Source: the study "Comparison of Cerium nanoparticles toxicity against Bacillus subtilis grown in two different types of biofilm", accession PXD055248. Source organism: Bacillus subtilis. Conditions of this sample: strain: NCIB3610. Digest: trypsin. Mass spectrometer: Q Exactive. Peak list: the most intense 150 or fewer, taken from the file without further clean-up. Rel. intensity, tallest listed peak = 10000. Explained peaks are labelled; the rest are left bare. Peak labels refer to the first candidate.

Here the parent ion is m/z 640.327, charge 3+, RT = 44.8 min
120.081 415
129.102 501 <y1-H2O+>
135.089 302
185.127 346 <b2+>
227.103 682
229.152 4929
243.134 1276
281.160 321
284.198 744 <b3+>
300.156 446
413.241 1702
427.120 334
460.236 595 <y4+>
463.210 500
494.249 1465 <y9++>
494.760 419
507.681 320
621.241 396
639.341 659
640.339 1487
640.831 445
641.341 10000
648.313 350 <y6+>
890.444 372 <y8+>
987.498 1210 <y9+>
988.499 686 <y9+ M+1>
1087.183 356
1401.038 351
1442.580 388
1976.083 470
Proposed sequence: ALVDYEAAVPEITSPTDK
How sure: highly likely
Other possibilities: none
Modifications: none | Explained intensity: 19% | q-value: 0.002 | From protein: Bacillopeptidase F (bpr, P16397) | Position in protein: 1148-1165 | Neutral mass: 1917.959 Da | Order taken from the database: A1-L2, D4-V9, E11-I12, T13-S14, P15-K18